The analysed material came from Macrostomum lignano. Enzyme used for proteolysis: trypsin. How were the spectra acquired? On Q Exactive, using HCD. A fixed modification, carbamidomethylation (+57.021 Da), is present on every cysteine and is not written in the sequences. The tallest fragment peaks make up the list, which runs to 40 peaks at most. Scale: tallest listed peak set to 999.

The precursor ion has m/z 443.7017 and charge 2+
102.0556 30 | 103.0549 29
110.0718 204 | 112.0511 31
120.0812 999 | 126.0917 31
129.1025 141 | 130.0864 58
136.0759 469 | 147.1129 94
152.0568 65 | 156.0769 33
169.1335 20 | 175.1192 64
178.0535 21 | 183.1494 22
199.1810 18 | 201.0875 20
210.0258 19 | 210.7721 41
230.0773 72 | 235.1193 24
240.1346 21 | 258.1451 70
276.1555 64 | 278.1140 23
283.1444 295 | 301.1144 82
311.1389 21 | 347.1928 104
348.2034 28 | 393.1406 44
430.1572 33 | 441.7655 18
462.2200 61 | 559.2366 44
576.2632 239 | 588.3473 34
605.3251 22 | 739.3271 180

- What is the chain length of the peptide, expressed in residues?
  Residue count: 7.

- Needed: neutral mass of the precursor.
  It comes to 885.389 Da, via (m/z − 1.00728) × 2.

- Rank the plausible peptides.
  FYNDAEK - 99%

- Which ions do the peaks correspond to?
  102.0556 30 imm E | 103.0549 29 n/a
110.0718 204 n/a | 112.0511 31 n/a
120.0812 999 imm F | 126.0917 31 n/a
129.1025 141 y1-H2O | 130.0864 58 y1-NH3
136.0759 469 imm Y | 147.1129 94 y1
152.0568 65 n/a | 156.0769 33 n/a
169.1335 20 n/a | 175.1192 64 n/a
178.0535 21 n/a | 183.1494 22 n/a
199.1810 18 n/a | 201.0875 20 internal AE
210.0258 19 n/a | 210.7721 41 n/a
230.0773 72 internal ND | 235.1193 24 n/a
240.1346 21 n/a | 258.1451 70 y2-H2O
276.1555 64 y2 | 278.1140 23 internal YN
283.1444 295 a2 | 301.1144 82 internal NDA
311.1389 21 b2 | 347.1928 104 y3
348.2034 28 n/a | 393.1406 44 internal YND
430.1572 33 internal NDAE | 441.7655 18 n/a
462.2200 61 y4 | 559.2366 44 y5-NH3
576.2632 239 y5 | 588.3473 34 n/a
605.3251 22 n/a | 739.3271 180 y6

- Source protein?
  Calreticulin (BOX15_Mlig004264g3, A0A267FN87), residues 54 to 60.

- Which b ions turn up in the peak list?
  b2.

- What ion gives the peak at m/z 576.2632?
  At m/z 576.2632 the ion is y5, which denotes the last 5 residues (NDAEK), charge 1+.